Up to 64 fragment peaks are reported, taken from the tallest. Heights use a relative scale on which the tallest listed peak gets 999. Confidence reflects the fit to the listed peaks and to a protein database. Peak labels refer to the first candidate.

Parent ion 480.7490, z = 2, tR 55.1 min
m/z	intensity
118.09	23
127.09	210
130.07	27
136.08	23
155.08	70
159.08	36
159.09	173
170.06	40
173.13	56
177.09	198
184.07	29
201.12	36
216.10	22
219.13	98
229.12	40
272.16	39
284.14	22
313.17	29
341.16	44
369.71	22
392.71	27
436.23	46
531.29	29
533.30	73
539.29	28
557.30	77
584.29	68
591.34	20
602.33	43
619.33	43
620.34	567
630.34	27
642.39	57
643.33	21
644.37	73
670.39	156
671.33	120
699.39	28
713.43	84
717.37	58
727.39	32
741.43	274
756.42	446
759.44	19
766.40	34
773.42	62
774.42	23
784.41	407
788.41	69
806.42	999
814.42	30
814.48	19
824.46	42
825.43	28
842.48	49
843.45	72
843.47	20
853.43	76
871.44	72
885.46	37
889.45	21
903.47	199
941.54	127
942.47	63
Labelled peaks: 127.09 is a2, 155.08 is b2, 159.08 is y2-H2O, 159.09 is Imm-W, 173.13 is int(SL-CO), 177.09 is y2, 201.12 is int(SL), 272.16 is y3-H2O, 284.14 is b5-NH3 2+, 313.17 is a3, 341.16 is b3, 392.71 is b7 2+, 436.23 is b8 2+, 533.30 is y5, 584.29 is b5, 602.33 is y6-H2O, 620.34 is y6, 643.33 is a6, 671.33 is b6, 727.39 is int(PWSRSL), 756.42 is a7, 766.40 is b7-H2O, 784.41 is b7, 788.41 is y7-H2O, 806.42 is y7, 843.45 is a8, 853.43 is b8-H2O, 871.44 is b8, 885.46 is y8-H2O, 903.47 is y8
Hits:
- GPWSRSLSA (prob. 99%)
Elemental formula: C42H65N13O13 | Calculated mass: 959.4825 Da | Mass error: +1.0 ppm | Cleavages seen: 8 of 8 | Source protein: Cadherin-1 (CDH1, P12830) | Measured neutral mass: 959.483 Da

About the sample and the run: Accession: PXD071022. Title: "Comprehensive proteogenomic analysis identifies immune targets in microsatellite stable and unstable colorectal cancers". In terms of species, the sample is from Homo sapiens. Sample details: material: primary tumor tissue (large intestine); clinical group: mucinous adenocarcinoma; extract: HLA class I peptides (W6/32 immunoprecipitation). Note that the peptides were measured with no protease digestion. The measurements were made on Orbitrap Ascend.